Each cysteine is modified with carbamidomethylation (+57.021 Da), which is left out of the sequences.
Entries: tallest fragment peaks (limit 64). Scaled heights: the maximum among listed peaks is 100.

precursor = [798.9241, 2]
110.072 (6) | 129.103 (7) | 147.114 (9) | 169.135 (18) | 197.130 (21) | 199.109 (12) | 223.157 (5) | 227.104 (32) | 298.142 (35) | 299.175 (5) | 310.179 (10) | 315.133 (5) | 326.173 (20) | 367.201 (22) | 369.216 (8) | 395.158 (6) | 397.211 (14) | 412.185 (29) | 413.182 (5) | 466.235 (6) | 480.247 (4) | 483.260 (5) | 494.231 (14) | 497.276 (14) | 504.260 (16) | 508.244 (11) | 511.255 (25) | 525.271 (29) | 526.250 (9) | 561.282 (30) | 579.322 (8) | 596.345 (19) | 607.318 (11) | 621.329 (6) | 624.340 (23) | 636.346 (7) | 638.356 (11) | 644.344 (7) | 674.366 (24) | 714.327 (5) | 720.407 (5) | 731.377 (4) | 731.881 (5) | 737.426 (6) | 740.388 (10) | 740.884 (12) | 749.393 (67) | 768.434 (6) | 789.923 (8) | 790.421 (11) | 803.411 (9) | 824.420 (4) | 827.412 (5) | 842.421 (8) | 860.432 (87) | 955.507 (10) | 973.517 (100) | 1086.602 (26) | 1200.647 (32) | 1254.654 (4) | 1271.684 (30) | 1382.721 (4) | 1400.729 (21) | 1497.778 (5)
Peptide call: VPEANILGQ(deam)IGHGYK [99%]
Share of listed intensity explained: 88%
Cleavages seen: 14 of 14
From protein: Short/branched chain specific acyl-CoA dehydrogenase, mitochondrial (ACADSB, P45954)
Residues: 270-284
Species: Homo sapiens
Precursor neutral mass: 1595.834 Da
Marked peaks:
110.072  immonium H
129.103  y1-H2O
147.114  y1
169.135  a2
197.130  b2
199.109  int PE-CO
227.104  int PE
298.142  int PEA
299.175  int ANI
310.179  y2
315.133  int EAN
326.173  b3
367.201  y3
369.216  a4
397.211  b4
412.185  int PEAN
483.260  a5
494.231  b5-NH3
504.260  y4
511.255  b5
525.271  int PEANI
561.282  y5
596.345  a6
607.318  b6-NH3
624.340  b6
636.346  y12^2
638.356  int PEANIL
644.344  b13^2
674.366  y6
737.426  b7
740.388  y14-H2O^2
740.884  y14-NH3^2
749.393  y14^2
789.923  p-H2O^2
790.421  p-NH3^2
803.411  y7
860.432  y8
973.517  y9
1086.602  y10
1200.647  y11
1254.654  y12-NH3
1271.684  y12
1382.721  y13-H2O
1400.729  y13
1497.778  y14

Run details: Organism(s): Homo sapiens. The protein sample was treated with trypsin for digestion. Precursors were fragmented using HCD.